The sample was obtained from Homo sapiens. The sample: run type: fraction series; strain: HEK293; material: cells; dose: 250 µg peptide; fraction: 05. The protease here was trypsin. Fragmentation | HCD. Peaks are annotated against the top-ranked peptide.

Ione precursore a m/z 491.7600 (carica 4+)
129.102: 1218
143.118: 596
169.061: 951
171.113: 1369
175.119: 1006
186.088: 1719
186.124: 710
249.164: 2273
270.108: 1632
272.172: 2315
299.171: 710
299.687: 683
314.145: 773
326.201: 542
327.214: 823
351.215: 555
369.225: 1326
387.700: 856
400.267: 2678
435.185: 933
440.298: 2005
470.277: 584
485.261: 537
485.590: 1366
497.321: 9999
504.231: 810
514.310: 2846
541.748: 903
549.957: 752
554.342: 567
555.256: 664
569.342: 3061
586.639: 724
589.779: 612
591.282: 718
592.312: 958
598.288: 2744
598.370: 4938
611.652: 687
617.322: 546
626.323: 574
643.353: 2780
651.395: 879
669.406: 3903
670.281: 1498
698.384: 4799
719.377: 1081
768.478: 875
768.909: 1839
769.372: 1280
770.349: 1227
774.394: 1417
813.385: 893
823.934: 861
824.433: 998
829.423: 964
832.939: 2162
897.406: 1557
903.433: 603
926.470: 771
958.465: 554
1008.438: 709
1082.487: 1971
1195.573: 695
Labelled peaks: 129.10 (y1-H2O), 143.12 (a2), 171.11 (b2), 186.09 (internal-GQ), 249.16 (y4++), 270.11 (internal-PGD), 299.17 (b3), 299.69 (y5++), 314.15 (internal-GQQ), 326.20 (y6-H2O++), 351.22 (internal-PPR), 400.27 (y3), 497.32 (y4), 589.78 (b11-NH3++), 598.29 (b11++), 598.37 (y5), 617.32 (y17+++), 651.40 (y6-H2O), 669.41 (y6), 719.38 (y13++), 768.48 (y7), 768.91 (y14++), 823.93 (y15-H2O++), 824.43 (y15-NH3++), 832.94 (y15++), 926.47 (b8), 1195.57 (b11)
Call: IGQQVDREPGDVATPPRK at M+1
Probability correct: 0.85
Other contenders: something unlisted (0.15)
Modifications: none; Elemental formula: C83H139N27O28; Bonds covered: 11 of 17; Protein match: Origin recognition complex subunit 6 (ORC6, Q9Y5N6); Taxon: Homo sapiens; Precursor neutral mass: 1963.011 Da (M+1 peak); Order not shown by the fragments: D6-E8, P9-D11, P16-K18
Probably co-isolated: RVALEEMENKPR (3+, m/z 491.26): 175.12 (y1), 272.17 (y2), 327.21 (b3), 440.30 (b4), 514.31 (y4), 569.34 (b5), 643.35 (y5), 698.38 (b6), 774.39 (y6), 829.42 (b7), 903.43 (y7), 958.47 (b8)